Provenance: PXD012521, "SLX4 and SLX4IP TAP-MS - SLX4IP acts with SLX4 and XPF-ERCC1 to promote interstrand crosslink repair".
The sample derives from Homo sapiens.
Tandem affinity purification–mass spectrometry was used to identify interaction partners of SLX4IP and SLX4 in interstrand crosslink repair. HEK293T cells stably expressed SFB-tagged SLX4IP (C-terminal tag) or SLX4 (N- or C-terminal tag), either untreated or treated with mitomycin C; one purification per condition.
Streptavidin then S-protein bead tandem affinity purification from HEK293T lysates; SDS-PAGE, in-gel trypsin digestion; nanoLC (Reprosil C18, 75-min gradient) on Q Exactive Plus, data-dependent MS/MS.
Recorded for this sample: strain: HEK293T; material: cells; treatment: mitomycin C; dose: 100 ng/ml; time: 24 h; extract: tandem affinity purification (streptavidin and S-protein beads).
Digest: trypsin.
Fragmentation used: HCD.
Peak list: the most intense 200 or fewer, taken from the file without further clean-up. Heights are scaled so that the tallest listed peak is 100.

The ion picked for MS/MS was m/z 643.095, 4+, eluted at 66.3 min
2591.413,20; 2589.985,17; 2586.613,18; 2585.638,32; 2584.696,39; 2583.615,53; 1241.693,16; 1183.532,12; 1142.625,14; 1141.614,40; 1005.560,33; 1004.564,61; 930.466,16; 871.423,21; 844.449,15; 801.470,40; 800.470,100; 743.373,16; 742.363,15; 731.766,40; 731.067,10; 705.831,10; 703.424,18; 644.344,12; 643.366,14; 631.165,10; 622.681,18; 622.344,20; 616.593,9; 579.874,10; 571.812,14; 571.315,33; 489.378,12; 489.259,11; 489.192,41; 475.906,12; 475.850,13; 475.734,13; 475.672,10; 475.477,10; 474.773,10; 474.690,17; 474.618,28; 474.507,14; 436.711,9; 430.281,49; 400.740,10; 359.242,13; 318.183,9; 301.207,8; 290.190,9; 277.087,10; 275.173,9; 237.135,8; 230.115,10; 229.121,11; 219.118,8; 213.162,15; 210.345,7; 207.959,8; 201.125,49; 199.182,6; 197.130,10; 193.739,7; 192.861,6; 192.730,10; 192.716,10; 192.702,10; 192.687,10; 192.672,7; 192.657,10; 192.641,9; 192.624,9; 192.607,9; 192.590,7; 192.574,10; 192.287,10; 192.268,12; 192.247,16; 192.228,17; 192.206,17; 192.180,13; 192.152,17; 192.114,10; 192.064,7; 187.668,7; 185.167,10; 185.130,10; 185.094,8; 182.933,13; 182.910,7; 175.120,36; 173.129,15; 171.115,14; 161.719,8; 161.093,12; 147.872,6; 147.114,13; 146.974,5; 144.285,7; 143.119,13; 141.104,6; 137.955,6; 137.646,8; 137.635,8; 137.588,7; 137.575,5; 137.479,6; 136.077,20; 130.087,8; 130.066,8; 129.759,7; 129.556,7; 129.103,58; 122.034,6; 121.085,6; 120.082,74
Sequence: TSGRGPWEM[Oxidation]VLVVHGFPSSVAALR (0.90)
Mods: oxidation on M9
Formula: C115H181N33O32S
Theoretical neutral mass: 2568.3271 Da
Matched intensity: 32%
Bond coverage: 10 of 23
Species: Homo sapiens
Precursor neutral mass: 2568.351 Da
Stretches of unproven order: T1-G5, P6-W7, M9-V13, G15-F16, S18-V20, A22-L23
Interpreted peaks:
120.082	F immonium
121.085	F immonium 13C
161.093	a2
175.120	y1
192.607	b4-H2O++
230.115	b5++
359.242	y3
400.740	y8++
430.281	y4
571.315	y11++
571.812	y11++ 13C
703.424	y7
742.363	b7
800.470	y8
801.470	y8 13C
871.423	b8
1004.564	y10
1005.560	y10 13C
1141.614	y11
1142.625	y11 13C